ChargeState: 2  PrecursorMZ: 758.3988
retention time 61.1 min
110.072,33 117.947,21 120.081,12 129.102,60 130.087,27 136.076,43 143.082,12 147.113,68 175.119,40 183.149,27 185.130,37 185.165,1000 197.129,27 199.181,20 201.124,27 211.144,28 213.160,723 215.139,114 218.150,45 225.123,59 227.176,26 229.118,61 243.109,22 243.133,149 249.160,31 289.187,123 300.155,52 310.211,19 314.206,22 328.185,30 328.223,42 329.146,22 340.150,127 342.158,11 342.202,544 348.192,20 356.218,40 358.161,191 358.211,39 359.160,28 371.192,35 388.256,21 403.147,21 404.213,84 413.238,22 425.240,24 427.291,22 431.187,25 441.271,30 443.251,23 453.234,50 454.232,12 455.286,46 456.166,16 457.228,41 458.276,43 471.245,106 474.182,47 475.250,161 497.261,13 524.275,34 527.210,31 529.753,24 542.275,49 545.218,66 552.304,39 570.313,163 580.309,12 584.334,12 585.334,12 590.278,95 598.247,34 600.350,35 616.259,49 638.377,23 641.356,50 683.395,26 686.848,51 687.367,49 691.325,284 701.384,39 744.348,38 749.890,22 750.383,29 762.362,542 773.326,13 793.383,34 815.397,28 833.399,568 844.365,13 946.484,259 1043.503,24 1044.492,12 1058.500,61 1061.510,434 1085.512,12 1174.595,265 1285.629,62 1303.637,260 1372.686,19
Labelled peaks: y1 +K at 147.11, y2 +A at 218.15, y3 +A at 289.19, y4 +D at 404.21, y5 +A at 475.25, y6 +D at 590.28, y7 +T at 691.33, y8 +A at 762.36, y9 +A at 833.40, y10 +L at 946.48, y11 +D at 1061.51, y12 +L at 1174.60, y13 +E at 1303.64, b2 +VI at 213.16, b3 +E at 342.20, b4 +L at 455.29, b5 +D at 570.31, b6 +L at 683.40, y1-H2O at 129.10, y1-NH3 at 130.09, y2-NH3 at 201.12, y8-H2O at 744.35, y9-H2O at 815.40, y11-H2O at 1043.50, y11-NH3 at 1044.49, y13-H2O at 1285.63, b5-H2O at 552.30, a2 at 185.17, a3 at 314.21, a4 at 427.29, parent-NH3²⁺ at 749.89, internal-AA at 143.08, internal-LA at 185.13, internal-IE-CO at 215.14, internal-IE-H2O at 225.12, internal-LD at 229.12, internal-IE at 243.13, internal-DLA at 300.16, internal-ADAA at 329.15, internal-ELD-H2O at 340.15, internal-IEL at 356.22, internal-ELD at 358.16, internal-DLAA at 371.19, internal-TDAD at 403.15, internal-LDLA at 413.24, internal-IELD at 471.25
Proposed peptide: VIELDLAATDADAAK (confidence 0.99)
Chemical formula: C65H110N16O25
Calculated monoisotopic mass: 1514.7828 Da
Share of listed intensity explained: 82%
Backbone bonds with an ion: 13 of 14
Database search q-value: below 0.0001
Protein's organism: Paracoccus denitrificans
Measured neutral mass: 1514.783 Da

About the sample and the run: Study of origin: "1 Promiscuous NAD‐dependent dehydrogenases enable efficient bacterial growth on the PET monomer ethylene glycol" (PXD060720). The sample comes from Paracoccus denitrificans SD1. Cleavage enzyme: trypsin. The mass spectrometer used was Orbitrap Exploris 480, with HCD as the fragmentation method.